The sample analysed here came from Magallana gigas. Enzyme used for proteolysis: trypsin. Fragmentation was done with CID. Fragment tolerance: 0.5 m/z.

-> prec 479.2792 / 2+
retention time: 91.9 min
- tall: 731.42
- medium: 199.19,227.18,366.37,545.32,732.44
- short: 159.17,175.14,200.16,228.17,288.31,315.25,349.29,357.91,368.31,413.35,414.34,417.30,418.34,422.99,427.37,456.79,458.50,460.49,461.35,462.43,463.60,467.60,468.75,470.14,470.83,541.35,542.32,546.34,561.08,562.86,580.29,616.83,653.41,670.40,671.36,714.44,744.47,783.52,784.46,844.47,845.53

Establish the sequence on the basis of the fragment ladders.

Neutral mass 956.544 Da (precursor m/z 479.2792, 2+).

y series (read from the C-terminus; start 19.018, water plus a proton):
y1 175.14: +156.12 = R
y2 288.31: +113.17 = L/I
y3 417.30: +128.99 = E
y4 545.32: +128.02 = K/Q
y5 731.42: +186.10 = W
y6 844.47: +113.05 = L/I
Interval from the last y ion to the full peptide (MH+): 113.08 = L/I

For the b series, read from the N-terminus and start from a proton (1.007):
b2 227.18: +226.17 = a gap, perhaps E + P, or L/I + L/I
b3 413.35: +186.17 = W
b4 541.35: +128.00 = K/Q
b5 670.40: +129.05 = E
b6 783.52: +113.12 = L/I
From the end of the b ladder to the whole peptide (MH+, less water): 156.02 = R

Assigned peptide LLWQELR, theoretical mass 956.544 Da. Note that the steps do not separate L from I or K from Q.

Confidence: firm
Fragment matches: 159.17: imm. W, 175.14: y1+, 199.19: a2+, 227.18: b2+, 288.31: y2+, 366.37: y5++, 413.35: b3+, 414.34: b3+ iso1, 417.30: y3+, 418.34: y3+ iso1, 422.99: y6++, 541.35: b4+, 542.32: b4+ iso1, 545.32: y4+, 546.34: y4+ iso1, 653.41: b5-NH3+, 670.40: b5+, 671.36: b5+ iso1, 731.42: y5+, 732.44: y5+ iso1, 783.52: b6+, 784.46: b6+ iso1, 844.47: y6+, 845.53: y6+ iso1